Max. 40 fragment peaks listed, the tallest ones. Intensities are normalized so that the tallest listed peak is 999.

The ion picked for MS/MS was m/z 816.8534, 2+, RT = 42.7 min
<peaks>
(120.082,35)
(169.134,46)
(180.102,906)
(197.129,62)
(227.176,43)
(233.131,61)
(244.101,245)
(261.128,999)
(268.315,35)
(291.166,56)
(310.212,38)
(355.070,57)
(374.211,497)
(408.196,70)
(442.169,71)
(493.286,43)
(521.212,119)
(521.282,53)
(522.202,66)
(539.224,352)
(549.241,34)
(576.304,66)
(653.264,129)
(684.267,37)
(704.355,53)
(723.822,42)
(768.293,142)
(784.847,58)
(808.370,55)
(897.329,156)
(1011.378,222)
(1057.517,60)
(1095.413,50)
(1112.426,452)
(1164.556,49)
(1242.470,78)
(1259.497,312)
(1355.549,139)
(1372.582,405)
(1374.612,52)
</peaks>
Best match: IM(ox)LFTNEDNPHGND - 0.99
Modifications: oxidation on M2
Elemental formula: C68H101N19O26S
Error: +2.2 ppm
Explained intensity: 70%
Cleavages seen: 9 of 13
Source protein: X-ray repair cross-complementing protein 6 (XRCC6, P12956)
Organism: Homo sapiens
Precursor neutral mass: 1631.692 Da
Residues whose order the peaks leave open: I1-M2, H11-D14
Identified fragments: 120.082 (immonium F), 197.129 (b2-64), 233.131 (a2), 261.128 (b2), 310.212 (b3-64), 374.211 (b3), 408.196 (M(ox)LF internal), 442.169 (y4), 493.286 (a4), 521.212 (y5-18), 521.282 (b4), 522.202 (y5-17), 539.224 (y5), 653.264 (y6), 768.293 (y7), 897.329 (y8), 1011.378 (y9), 1112.426 (y10), 1242.470 (y11-17), 1259.497 (y11), 1355.549 (y12-17), 1372.582 (y12)

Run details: Organism(s): Homo sapiens. Fragmentation | HCD.